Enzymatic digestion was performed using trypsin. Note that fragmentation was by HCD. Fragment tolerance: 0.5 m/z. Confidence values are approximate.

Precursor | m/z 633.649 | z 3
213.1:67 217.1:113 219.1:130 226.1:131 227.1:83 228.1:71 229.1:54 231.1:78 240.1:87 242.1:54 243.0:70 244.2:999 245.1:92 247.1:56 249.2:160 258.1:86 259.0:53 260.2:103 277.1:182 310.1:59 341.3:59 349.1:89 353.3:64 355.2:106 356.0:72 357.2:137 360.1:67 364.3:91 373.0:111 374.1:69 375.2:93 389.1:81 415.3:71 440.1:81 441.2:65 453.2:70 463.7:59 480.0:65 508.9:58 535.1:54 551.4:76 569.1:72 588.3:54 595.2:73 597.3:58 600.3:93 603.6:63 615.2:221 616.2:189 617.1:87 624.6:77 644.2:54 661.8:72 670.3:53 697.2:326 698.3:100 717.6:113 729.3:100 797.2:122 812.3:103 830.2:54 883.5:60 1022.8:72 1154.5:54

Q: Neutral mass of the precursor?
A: It comes to 1897.925 Da, via (m/z − 1.00728) × 3.

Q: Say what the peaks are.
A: y6^2 = 349.1, y3-NH3 = 357.2, b4 = 453.2, b8^2 = 508.9, y5 = 600.3, y6 = 697.2, y6 isotope = 698.3, b6 = 729.3, b7-H2O = 812.3, b7 = 830.2, y8 = 883.5

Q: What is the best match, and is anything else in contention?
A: HTDVYLTWGEPPEQVK [high]

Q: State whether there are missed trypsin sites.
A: No missed cleavages.

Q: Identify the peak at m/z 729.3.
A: Peak at m/z 729.3, assigned b6: the first 6 residues (HTDVYL), charge 1+.